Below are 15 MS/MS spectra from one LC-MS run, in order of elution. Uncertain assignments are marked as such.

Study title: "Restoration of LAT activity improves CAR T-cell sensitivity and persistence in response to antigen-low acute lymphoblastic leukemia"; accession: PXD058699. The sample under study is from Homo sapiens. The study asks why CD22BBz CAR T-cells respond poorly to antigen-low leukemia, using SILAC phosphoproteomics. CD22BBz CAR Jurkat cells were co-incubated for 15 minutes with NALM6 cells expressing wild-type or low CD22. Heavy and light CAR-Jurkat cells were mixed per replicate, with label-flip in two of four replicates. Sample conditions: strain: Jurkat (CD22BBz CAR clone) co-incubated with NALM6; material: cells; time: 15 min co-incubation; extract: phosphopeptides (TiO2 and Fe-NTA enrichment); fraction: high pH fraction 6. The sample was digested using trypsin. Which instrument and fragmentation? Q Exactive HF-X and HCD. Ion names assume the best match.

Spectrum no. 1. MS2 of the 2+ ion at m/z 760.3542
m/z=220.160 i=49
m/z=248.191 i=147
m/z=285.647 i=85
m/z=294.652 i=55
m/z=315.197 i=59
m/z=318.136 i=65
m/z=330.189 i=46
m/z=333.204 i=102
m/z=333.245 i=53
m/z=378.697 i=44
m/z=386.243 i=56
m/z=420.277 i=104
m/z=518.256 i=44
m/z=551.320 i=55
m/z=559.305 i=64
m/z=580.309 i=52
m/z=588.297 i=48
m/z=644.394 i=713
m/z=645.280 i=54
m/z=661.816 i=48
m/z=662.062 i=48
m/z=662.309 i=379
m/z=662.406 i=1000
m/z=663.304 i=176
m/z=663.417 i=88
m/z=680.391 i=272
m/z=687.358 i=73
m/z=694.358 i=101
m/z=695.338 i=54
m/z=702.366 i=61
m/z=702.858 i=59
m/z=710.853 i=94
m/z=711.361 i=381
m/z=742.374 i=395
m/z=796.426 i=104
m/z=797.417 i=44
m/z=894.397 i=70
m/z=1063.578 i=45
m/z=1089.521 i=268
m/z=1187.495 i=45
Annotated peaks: y2 248.191, b3-H2O 315.197, b3 333.204, y5 580.309, y6 695.338, precursor-H3PO4++ 711.361, y10-H3PO4 1089.521, y10 1187.495
Leading candidate: K(+4.03)AEPS(+79.97)EVDMNSPK(+4.03)
P(correct): 65%
Alternative assignments: none found
Observed mass: 1518.694 Da

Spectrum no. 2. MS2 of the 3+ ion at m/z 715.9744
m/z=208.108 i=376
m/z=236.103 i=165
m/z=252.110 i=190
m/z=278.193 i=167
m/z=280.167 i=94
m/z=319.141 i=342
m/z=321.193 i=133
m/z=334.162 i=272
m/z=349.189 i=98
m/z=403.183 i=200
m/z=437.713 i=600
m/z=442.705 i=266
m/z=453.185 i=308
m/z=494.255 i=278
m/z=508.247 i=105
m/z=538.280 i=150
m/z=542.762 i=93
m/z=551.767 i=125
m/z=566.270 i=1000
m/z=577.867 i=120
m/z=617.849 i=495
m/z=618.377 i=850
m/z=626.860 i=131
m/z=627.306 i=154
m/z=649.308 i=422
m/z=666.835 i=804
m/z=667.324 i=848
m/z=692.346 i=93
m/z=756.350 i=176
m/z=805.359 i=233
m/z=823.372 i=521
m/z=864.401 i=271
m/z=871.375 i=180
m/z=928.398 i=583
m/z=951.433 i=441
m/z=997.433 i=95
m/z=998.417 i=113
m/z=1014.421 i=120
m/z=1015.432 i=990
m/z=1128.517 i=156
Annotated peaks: b2 252.110, b6++ 334.162, b4 453.185, b5 566.270, y5 627.306, b6-H2O 649.308, b6 667.324, y6 756.350, b8-H3PO4 823.372, y8-CH4SO 864.401, y7 871.375, y8 928.398, y9-CH4SO 951.433, y9 1015.432, y10 1128.517
Leading candidate: HNSNITSS(+79.97)PLSGDENNM(+15.99)TK(+4.03)
P(correct): 65%
Alternative assignments: HNSNITS(+79.97)SPLSGDENNM(+15.99)TK(+4.03) (30%)
The doubt is over which residue is modified.
Source protein: Rho GTPase-activating protein 11A (ARHGAP11A, Q6P4F7)
Organism: Homo sapiens
Observed mass: 2144.901 Da

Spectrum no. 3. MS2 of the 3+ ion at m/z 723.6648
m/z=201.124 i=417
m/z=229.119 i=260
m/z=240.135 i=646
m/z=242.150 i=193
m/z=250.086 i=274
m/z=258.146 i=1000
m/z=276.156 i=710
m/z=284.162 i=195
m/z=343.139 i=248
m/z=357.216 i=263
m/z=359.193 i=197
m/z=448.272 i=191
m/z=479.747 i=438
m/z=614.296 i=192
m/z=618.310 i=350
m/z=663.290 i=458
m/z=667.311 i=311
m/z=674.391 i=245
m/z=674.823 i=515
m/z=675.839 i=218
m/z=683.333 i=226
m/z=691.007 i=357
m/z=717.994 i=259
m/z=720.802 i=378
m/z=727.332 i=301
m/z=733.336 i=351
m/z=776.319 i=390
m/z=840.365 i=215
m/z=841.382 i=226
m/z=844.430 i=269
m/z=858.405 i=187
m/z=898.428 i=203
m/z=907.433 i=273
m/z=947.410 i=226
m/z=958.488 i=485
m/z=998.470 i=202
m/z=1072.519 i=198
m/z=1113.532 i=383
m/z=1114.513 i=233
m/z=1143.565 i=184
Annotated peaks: internal-EV-CO 201.124, internal-EV 229.119, b2-H2O 240.135, internal-LQ 242.150, b2 258.146, y2 276.156, b3 357.216, y8++ 479.747, y11-H3PO4++ 614.296, y5 618.310, y11++ 663.290, internal-PKDLND 683.333, precursor-H3PO4+++ 691.007, precursor-NH3+++ 717.994, y12++ 720.802, y6 733.336, y13-NH3++ 776.319, y14++ 841.382, b7 844.430, b16-H3PO4++ 898.428, y16-H3PO4++ 907.433, b16++ 947.410, y8 958.488, b10-H3PO4 1113.532
Leading candidate: KEVMLQN(+0.98)GET(+79.97)PKDLNDEK
P(correct): 75%
Alternative assignments: none found
Observed mass: 2167.973 Da

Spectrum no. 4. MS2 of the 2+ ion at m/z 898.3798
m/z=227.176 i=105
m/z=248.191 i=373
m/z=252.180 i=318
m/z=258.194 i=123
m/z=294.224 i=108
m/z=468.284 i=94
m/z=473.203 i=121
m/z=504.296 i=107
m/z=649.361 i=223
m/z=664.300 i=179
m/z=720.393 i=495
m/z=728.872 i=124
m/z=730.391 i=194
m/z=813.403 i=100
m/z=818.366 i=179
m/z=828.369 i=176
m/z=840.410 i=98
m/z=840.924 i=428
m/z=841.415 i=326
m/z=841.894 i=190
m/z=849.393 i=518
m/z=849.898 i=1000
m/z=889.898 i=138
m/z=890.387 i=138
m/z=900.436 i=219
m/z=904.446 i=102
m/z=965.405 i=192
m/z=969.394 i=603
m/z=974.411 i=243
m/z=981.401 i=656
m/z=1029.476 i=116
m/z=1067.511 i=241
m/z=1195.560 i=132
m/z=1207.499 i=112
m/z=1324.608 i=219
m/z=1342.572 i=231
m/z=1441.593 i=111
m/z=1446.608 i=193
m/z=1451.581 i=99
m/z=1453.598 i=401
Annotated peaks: b2 227.176, y4 468.284, y7 813.403, precursor-H3PO4++ 849.393, precursor-H3PO4++ isotope 849.898, y8 900.436, y9 1029.476, y12-H3PO4 1342.572
Leading candidate: LLEDS(+79.97)EESSEETVSR(+6.02)
P(correct): 85%
Alternative assignments: none found
Theoretical neutral mass: 1794.7504 Da
Intensity explained: 25%
Source protein: Pre-mRNA-splicing factor ATP-dependent RNA helicase DHX16 (DHX16, O60231)
Organism: Homo sapiens
Observed mass: 1794.745 Da

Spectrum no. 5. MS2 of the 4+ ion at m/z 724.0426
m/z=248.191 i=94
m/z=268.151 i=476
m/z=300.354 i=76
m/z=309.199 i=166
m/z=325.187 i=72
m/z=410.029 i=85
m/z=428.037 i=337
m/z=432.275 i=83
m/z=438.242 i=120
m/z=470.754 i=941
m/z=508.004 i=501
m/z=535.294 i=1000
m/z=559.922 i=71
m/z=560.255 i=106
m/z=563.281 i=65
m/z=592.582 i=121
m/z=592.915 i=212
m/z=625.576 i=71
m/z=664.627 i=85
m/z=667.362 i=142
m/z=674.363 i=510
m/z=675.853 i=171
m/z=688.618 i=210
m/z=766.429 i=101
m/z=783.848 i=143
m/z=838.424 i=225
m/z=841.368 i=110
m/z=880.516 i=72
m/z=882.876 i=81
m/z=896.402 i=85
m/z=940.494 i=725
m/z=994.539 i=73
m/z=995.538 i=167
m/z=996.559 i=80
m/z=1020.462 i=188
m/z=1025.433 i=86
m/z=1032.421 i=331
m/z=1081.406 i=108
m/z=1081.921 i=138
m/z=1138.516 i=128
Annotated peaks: y4++ 268.151, y2 309.199, y3 438.242, y4 535.294, b12++ 783.848, b13++ 841.368, b8 1025.433, b17-H3PO4++ 1081.406, b9 1138.516
Leading candidate: TR(+6.02)C(+57.02)EDLDELHYQDT(+79.97)DS(+79.97)DVPEQR(+6.02)
P(correct): 90%
Alternative assignments: none found
Theoretical neutral mass: 2892.1349 Da
Intensity explained: 27%
Source protein: Myb-related protein B (MYBL2, P10244)
Organism: Homo sapiens
Observed mass: 2892.141 Da

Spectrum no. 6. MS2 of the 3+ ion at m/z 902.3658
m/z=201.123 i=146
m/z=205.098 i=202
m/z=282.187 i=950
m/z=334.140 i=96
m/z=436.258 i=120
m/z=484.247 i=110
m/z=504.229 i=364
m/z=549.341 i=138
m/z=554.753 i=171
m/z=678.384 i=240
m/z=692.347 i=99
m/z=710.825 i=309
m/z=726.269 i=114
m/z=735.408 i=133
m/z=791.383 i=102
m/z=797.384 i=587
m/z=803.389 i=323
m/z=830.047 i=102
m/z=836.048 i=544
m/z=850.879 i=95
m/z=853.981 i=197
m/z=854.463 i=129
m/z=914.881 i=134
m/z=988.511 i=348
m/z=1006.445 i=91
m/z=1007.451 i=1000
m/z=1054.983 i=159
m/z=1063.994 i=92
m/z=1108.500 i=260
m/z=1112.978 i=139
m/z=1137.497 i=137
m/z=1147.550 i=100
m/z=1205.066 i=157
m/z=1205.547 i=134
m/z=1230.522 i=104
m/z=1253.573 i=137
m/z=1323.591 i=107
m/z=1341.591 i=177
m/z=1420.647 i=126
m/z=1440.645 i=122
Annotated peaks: b2 205.098, b3 334.140, y14-H3PO4++ 850.879, y19-H3PO4++ 1137.497, y21-H3PO4++ 1230.522, y11-H3PO4 1341.591, y12-H3PO4 1440.645
Leading candidate: FGESEEVEMEVES(+79.97)DEEDDK(+4.03)QEK(+4.03)
P(correct): 45%
Alternative assignments: none found
Observed mass: 2704.076 Da

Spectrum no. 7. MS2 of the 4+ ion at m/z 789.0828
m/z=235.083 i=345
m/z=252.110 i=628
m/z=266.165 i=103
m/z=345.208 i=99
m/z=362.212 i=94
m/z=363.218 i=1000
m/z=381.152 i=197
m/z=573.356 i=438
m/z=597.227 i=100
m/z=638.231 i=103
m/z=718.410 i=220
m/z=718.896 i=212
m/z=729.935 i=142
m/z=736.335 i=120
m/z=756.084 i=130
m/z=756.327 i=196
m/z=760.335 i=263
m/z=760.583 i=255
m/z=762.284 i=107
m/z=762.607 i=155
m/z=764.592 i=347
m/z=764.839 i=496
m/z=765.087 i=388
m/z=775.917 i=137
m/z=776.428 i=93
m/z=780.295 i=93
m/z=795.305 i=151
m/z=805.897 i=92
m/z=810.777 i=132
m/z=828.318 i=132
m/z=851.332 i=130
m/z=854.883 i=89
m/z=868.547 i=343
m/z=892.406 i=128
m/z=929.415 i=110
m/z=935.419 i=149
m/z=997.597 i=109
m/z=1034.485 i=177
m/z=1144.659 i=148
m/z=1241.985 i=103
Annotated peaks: b2-NH3 235.083, b2 252.110, y2 266.165, y3-H2O 345.208, y3 363.218, b3 381.152, y5 573.356, b5 597.227, b13-H3PO4++ 638.231, y13++ 718.410, b21+++ 762.607, precursor-H3PO4++++ 764.592, precursor-H3PO4++++ isotope 764.839, precursor-H3PO4++++ 2nd isotope 765.087, y14++ 775.917, b8-H3PO4 780.295, b16-H3PO4++ 810.777, b9-H3PO4 851.332, y8 868.547, y9 997.597, y19++ 1034.485, y10 1144.659, b24-H3PO4++ 1241.985
Leading candidate: NHETDGGS(+79.97)AHGDDDDDGPHFEPVVPLPDK(+4.03)
P(correct): 90%
Alternative assignments: NHET(+79.97)DGGSAHGDDDDDGPHFEPVVPLPDK(+4.03) (10%)
The doubt is over which residue is modified.
Theoretical neutral mass: 3152.2935 Da
Intensity explained: 71%
Source protein: E3 SUMO-protein ligase RanBP2 (RANBP2, P49792)
Organism: Homo sapiens
Observed mass: 3152.302 Da

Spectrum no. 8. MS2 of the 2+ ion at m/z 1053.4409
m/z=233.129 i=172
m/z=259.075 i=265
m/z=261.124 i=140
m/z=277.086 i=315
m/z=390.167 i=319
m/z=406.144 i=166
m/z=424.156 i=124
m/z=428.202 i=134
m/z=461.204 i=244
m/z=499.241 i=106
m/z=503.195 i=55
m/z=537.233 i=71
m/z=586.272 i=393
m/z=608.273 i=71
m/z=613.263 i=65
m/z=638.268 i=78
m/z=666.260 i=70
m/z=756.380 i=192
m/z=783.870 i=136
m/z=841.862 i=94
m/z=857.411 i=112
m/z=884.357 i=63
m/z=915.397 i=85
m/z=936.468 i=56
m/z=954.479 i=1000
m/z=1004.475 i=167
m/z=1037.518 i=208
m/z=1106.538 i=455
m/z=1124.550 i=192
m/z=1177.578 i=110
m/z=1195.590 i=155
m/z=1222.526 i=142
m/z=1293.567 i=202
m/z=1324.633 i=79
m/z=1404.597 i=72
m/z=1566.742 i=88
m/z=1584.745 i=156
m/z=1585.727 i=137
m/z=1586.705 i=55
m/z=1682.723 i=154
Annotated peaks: internal-PY-CO 233.129, b2-H2O 259.075, internal-PY 261.124, b2 277.086, internal-PYE 390.167, b3-H2O 406.144, b3 424.156, y3 428.202, internal-PYEA 461.204, y4 499.241, b4-H2O 503.195, internal-FPYE 537.233, y5 586.272, b5-H2O 666.260, y7 756.380, y15++ 841.862, b7 884.357, y16++ 915.397, y9-H2O 936.468, y9 954.479, y10-H3PO4 1037.518, y11-H3PO4 1124.550, y12-H3PO4 1195.590, y11 1222.526, y12 1293.567, y13-H3PO4 1324.633, y13-H2O 1404.597, y15-H3PO4 1584.745, y15 1682.723
Leading candidate: EM(+15.99)FPYEAST(+79.97)PTGISASC(+57.02)R(+6.02)
P(correct): 95%
Alternative assignments: none found
Theoretical neutral mass: 2104.8578 Da
Intensity explained: 79%
Source protein: Lamina-associated polypeptide 2, isoforms beta/gamma (TMPO, P42167)
Organism: Homo sapiens
Observed mass: 2104.867 Da

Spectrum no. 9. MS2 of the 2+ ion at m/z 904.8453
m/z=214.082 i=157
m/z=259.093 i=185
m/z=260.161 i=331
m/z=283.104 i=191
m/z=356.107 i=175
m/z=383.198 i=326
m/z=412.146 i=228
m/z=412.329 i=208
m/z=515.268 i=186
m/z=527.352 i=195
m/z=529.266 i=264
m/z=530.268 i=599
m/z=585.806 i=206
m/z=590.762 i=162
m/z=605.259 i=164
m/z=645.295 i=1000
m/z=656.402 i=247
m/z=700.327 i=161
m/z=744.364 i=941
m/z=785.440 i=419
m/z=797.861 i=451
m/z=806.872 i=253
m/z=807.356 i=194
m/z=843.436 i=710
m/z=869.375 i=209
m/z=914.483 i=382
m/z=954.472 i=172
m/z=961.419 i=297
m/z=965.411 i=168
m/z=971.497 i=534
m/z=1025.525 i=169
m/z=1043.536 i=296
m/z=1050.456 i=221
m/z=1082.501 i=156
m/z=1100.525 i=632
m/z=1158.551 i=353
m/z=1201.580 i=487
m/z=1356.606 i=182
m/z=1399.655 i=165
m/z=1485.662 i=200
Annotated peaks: b3-H3PO4 214.082, y3 383.198, y4 530.268, y5 645.295, y12-H3PO4++ 700.327, y6 744.364, y7 843.436, y8-NH3 954.472, y8 971.497, y9 1100.525, y10 1201.580, y12-H3PO4 1399.655
Leading candidate: SS(+79.97)GS(+79.97)ETEQVVDFSDR(+6.02)
P(correct): 55%
Alternative assignments: S(+79.97)SGS(+79.97)ETEQVVDFSDR(+6.02) (40%)
The doubt is over which residue is modified.
Source protein: Histone acetyltransferase KAT7 (KAT7, O95251)
Organism: Homo sapiens
Observed mass: 1807.676 Da

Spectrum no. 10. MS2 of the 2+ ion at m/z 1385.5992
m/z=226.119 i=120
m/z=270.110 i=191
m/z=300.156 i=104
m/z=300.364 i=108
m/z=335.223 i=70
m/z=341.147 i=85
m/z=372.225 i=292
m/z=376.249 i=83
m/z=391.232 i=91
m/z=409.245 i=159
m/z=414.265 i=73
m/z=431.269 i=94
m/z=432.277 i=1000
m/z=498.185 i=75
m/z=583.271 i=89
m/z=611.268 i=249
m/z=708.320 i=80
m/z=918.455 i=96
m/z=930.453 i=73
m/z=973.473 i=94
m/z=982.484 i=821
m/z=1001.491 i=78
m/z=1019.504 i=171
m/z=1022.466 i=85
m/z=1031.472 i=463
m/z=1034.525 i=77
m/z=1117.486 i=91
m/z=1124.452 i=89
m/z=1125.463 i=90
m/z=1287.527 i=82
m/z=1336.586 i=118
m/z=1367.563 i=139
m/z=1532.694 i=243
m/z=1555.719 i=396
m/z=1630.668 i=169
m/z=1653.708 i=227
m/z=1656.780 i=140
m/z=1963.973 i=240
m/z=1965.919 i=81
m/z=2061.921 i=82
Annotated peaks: internal-PQ 226.119, y3 335.223, internal-PPLT 409.245, y4-H2O 414.265, y4 432.277, b5-H3PO4 498.185, b6-H3PO4 611.268, b7-H3PO4 708.320, b9-H3PO4 918.455, y10-H3PO4 930.453, y20-H3PO4++ 982.484, b10-H3PO4 1019.504, y20-H2O++ 1022.466, y20++ 1031.472, b10 1117.486, precursor-H3PO4++ 1336.586, y16-H3PO4 1555.719, y16 1653.708, y17-H3PO4 1656.780, y20-H3PO4 1963.973, y20 2061.921
Leading candidate: DSES(+79.97)PLPPLTPQAEAEGGS(+79.97)DAEPPSK(+4.03)
P(correct): 75%
Alternative assignments: DS(+79.97)ESPLPPLTPQAEAEGGS(+79.97)DAEPPSK(+4.03) (15%)
The doubt is over which residue is modified.
Source protein: Beta-taxilin (TXLNB, Q8N3L3)
Organism: Homo sapiens
Observed mass: 2769.184 Da

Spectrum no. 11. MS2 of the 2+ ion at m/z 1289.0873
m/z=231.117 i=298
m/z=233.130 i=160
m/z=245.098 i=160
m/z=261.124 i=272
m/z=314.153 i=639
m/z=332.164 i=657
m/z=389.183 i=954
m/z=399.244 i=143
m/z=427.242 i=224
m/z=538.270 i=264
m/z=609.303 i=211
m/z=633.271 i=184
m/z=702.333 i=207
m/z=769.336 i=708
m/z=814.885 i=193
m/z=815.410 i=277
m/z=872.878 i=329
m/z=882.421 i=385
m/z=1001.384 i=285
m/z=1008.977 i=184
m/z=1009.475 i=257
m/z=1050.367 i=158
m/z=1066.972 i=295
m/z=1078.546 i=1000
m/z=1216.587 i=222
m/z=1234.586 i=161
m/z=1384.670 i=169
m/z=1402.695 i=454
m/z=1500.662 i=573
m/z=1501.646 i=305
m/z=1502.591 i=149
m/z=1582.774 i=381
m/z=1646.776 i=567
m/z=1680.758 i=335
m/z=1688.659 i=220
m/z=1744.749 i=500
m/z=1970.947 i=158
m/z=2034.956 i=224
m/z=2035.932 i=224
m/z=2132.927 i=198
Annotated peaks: b2 231.117, internal-PY-CO 233.130, internal-PM(+15.99) 245.098, internal-PY 261.124, b3-H2O 314.153, b3 332.164, internal-PYQ 389.183, b4-H2O 427.242, y5 538.270, y6 609.303, internal-PYQPM(+15.99) 633.271, y7 769.336, b7-H2O 815.410, y16++ 872.878, y8 882.421, y19++ 1066.972, y10 1078.546, y12-H3PO4 1234.586, y14-H3PO4 1402.695, y14 1500.662, y16-H3PO4 1646.776, y16-CH4SO 1680.758, y16 1744.749, y19-H3PO4 2034.956, y19 2132.927
Leading candidate: VMTIPYQPM(+15.99)PASS(+79.97)PVIC(+57.02)AGGQDR(+6.02)
P(correct): 85%
Alternative assignments: VMTIPYQPM(+15.99)PAS(+79.97)SPVIC(+57.02)AGGQDR(+6.02) (10%)
The doubt is over which residue is modified.
Theoretical neutral mass: 2576.1570 Da
Intensity explained: 75%
Source protein: Poly(rC)-binding protein 1 (PCBP1, Q15365)
Organism: Homo sapiens
Observed mass: 2576.160 Da

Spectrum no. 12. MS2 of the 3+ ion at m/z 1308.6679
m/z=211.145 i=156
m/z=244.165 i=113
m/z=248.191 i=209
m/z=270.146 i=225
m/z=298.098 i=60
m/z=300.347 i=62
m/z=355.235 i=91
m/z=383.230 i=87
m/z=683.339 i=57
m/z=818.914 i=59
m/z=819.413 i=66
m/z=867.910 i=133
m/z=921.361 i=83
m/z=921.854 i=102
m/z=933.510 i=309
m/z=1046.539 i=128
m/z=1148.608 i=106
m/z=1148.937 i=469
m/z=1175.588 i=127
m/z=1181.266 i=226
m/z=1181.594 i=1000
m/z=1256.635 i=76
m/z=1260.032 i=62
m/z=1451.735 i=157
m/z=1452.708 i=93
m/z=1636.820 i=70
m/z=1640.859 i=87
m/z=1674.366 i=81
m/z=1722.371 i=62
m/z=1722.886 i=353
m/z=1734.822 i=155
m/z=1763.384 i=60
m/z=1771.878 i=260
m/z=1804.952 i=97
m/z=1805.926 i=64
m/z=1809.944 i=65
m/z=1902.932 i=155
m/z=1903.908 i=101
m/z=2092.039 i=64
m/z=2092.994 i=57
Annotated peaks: b3 270.146, a4 355.235, b4 383.230, y15-H3PO4++ 818.914, y15-H3PO4++ isotope 819.413, y15++ 867.910, y8 933.510, y19++ 1046.539, y10 1148.608, b28++ 1452.708, y15-H3PO4 1636.820, y31++ 1674.366, y33-H3PO4++ 1722.371, y32++ 1722.886, y15 1734.822, y17-H3PO4 1804.952, y17 1902.932, y19 2092.039
Leading candidate: TAPLPPASQTTPLQMALNGK(+4.03)PAPPPQS(+79.97)QSPEVEQLGR(+6.02)
P(correct): 45%
Alternative assignments: TAPLPPASQTTPLQMALNGK(+4.03)PAPPPQSQS(+79.97)PEVEQLGR(+6.02) (40%)
The doubt is over which residue is modified.
Source protein: Nuclear pore complex protein Nup98-Nup96 (NUP98, P52948)
Organism: Homo sapiens
Observed mass: 3922.982 Da

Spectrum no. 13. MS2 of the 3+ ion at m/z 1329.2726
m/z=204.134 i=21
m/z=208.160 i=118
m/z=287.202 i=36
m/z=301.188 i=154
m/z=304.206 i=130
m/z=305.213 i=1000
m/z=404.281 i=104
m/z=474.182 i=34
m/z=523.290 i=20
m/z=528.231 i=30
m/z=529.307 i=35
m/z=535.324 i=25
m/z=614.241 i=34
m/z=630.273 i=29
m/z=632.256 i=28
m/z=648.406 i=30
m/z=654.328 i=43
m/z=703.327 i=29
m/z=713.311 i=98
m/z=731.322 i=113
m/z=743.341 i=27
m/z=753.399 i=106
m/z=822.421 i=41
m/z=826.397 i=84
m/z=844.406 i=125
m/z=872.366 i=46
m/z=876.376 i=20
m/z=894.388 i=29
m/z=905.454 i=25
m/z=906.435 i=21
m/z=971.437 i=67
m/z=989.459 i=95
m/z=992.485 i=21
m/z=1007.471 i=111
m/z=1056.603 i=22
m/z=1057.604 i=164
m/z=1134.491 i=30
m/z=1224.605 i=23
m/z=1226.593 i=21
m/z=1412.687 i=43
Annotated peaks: y2 208.160, y3-H2O 287.202, y3 305.213, y4 404.281, b5 474.182, internal-PPSQL 523.290, internal-PSVED 528.231, y10++ 529.307, y5 535.324, b7-H2O 614.241, b7 632.256, y6 648.406, y12-H2O++ 654.328, a8 703.327, b8-H2O 713.311, b8 731.322, b9-H2O 826.397, b9 844.406, b10-H2O 989.459, b10 1007.471, y10 1057.604, y11 1224.605, y13 1412.687
Leading candidate: TAGEDTGVIYPSVEDSQEVC(+57.02)TTSFSTS(+79.97)PPSQLMVPGK(+4.03)
P(correct): 85%
Alternative assignments: none found
Theoretical neutral mass: 3984.7836 Da
Intensity explained: 75%
Observed mass: 3984.796 Da

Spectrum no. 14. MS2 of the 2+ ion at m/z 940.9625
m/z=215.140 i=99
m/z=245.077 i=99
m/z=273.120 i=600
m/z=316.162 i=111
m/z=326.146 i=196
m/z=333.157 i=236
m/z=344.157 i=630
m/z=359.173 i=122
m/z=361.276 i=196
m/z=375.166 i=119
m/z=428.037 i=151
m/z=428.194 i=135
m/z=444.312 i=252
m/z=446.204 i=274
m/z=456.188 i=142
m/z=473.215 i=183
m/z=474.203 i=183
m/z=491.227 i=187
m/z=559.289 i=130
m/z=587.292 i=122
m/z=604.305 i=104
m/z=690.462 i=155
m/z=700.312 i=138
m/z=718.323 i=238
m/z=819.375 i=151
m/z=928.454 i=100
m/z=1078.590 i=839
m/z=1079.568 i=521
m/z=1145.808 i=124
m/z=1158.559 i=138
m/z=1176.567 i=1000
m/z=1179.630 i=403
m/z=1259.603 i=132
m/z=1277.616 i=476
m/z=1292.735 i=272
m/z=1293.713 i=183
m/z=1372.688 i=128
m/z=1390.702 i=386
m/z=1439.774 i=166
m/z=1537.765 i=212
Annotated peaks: internal-LT 215.140, b3 273.120, a4 316.162, b4-H2O 326.146, internal-NAF 333.157, b4 344.157, y3 361.276, y4-H3PO4 444.312, b5-H2O 473.215, b5-NH3 474.203, b5 491.227, b6 604.305, y9-H3PO4 1078.590, y9-H2O 1158.559, y9 1176.567, y10-H3PO4 1179.630, y10-H2O 1259.603, y10 1277.616, y11-H3PO4 1292.735, y11-H2O 1372.688, y11 1390.702, y12 1537.765
Leading candidate: SANAFLTPSYTWT(+79.97)PLK(+4.03)
P(correct): 85%
Alternative assignments: none found
Theoretical neutral mass: 1879.9059 Da
Intensity explained: 69%
Source protein: Disks large-associated protein 5 (DLGAP5, Q15398)
Organism: Homo sapiens
Observed mass: 1879.910 Da

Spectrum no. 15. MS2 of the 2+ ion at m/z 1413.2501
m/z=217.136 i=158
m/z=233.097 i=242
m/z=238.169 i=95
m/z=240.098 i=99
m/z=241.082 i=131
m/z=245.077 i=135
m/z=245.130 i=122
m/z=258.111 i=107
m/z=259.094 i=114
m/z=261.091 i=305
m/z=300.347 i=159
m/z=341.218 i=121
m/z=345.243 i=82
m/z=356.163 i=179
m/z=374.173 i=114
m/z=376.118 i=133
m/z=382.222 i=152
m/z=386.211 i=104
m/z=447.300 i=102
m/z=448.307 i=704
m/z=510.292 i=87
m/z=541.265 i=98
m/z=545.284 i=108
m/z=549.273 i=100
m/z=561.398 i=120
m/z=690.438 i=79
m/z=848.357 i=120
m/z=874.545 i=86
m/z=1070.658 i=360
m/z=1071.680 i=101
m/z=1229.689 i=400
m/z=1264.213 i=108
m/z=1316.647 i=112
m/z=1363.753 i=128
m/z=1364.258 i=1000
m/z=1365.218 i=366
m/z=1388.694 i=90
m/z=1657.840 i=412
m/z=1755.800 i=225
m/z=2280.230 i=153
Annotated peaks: y2 238.169, internal-EE-H2O 241.082, internal-DE 245.077, internal-EE 259.094, y4 448.307, internal-PVALE 510.292, y5 561.398, y6 690.438, y8 874.545, y10 1070.658, y22++ 1229.689, y23-H2O++ 1264.213, b12-H3PO4 1316.647, precursor-H3PO4++ 1364.258, b15-H3PO4 1657.840, b15 1755.800, b21-H3PO4 2280.230
Leading candidate: S(+79.97)LSPDEER(+6.02)LVSDIIDPVALEIPLSK(+4.03)
P(correct): 70%
Alternative assignments: SLS(+79.97)PDEER(+6.02)LVSDIIDPVALEIPLSK(+4.03) (15%)
The doubt is over which residue is modified.
Source protein: Telomere-associated protein RIF1 (RIF1, Q5UIP0)
Organism: Homo sapiens
Observed mass: 2824.486 Da